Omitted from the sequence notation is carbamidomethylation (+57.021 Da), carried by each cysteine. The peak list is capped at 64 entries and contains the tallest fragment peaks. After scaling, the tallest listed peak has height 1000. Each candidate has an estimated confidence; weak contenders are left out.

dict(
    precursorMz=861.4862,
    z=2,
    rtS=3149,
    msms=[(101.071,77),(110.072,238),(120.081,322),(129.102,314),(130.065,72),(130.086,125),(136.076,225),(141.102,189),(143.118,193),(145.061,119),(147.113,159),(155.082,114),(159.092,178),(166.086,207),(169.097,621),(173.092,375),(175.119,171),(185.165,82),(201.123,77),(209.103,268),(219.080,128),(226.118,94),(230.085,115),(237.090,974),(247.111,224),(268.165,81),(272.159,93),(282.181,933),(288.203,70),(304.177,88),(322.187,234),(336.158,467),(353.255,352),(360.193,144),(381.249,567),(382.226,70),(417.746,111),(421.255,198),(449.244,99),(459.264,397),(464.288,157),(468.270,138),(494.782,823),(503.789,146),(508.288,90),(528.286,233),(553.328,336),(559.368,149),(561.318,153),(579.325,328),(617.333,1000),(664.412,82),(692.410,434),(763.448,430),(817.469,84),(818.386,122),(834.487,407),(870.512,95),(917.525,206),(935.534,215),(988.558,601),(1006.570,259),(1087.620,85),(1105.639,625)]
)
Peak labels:
617.333,y6+
237.090,y2+
282.181,internal PAL
494.782,b11-H2O++
1105.639,b12+
169.097,internal PA
988.558,b11-H2O+
381.249,internal VPAL
336.158,y3+
692.410,b7+
763.448,b8+
834.487,b9+
459.264,b10-H2O++
173.092,y2-CH4SO+
553.328,b12++
579.325,b6+
209.103,b2+
1006.570,b11+
110.072,Imm-H
322.187,b3+
528.286,internal PALVM[Oxidation]
247.111,internal VM[Oxidation]
935.534,b10+
917.525,b10-H2O+
421.255,b4+
141.102,internal PA-CO
561.318,b6-H2O+
503.789,b11++
360.193,internal LVM[Oxidation]
468.270,b10++
219.080,y2-H2O+
417.746,b9++
449.244,y4+
272.159,y3-CH4SO+
508.288,b5+
304.177,b3-H2O+
1087.620,b12-H2O+
664.412,a7+
268.165,internal AVP
Ranked matches:
1. HAIVSAIAATAVPALVM[Oxidation]A [confident, 99%]
PTMs: oxidation on M17 | Molecular formula: C77H132N20O22S | Share of listed intensity explained: 78% | Backbone bonds with an ion: 14 of 17 | Neutral mass: 1720.958 Da | Peptide ends: one end was not made by the enzyme

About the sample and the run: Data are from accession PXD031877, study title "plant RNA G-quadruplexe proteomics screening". Sample source (organism): Arabidopsis thaliana. Sample details: material: 7-day-old seedling lysate. The digestion used trypsin. Instrument of acquisition: Q Exactive HF-X.